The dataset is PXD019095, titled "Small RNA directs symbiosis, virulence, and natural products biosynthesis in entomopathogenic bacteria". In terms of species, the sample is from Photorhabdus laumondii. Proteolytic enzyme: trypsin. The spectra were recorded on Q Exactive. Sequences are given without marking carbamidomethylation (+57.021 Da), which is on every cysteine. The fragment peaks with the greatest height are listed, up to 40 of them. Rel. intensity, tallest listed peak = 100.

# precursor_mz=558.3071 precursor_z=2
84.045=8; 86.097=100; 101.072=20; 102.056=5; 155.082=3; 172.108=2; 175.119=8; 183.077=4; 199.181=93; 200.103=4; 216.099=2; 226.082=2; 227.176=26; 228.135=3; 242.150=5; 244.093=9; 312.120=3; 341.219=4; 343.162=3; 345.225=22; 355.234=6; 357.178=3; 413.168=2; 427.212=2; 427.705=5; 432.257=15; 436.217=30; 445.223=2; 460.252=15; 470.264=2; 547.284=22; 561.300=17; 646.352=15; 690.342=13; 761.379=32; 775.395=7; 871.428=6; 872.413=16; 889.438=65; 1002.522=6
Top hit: LIQAETDGLR
Posterior probability: 99%
Molecular formula: C47H82N14O17
Calculated monoisotopic mass: 1114.5982 Da
Error: +1.3 ppm
Share of listed intensity explained: 83%
Bond coverage: 8 of 9
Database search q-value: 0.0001
Order not fixed by the main ion series: G8-L9
Peak identities:
- 84.045: imm. E-H2O
- 86.097: imm. L/I
- 101.072: imm. Q
- 102.056: imm. E
- 172.108: internal QA-CO
- 175.119: y1
- 199.181: a2
- 200.103: internal QA
- 227.176: b2
- 242.150: internal IQ
- 345.225: y3
- 355.234: b3
- 436.217: y8-H2O++
- 445.223: y8++
- 460.252: y4
- 561.300: y5
- 690.342: y6
- 761.379: y7
- 871.428: y8-H2O
- 872.413: y8-NH3
- 889.438: y8
- 1002.522: y9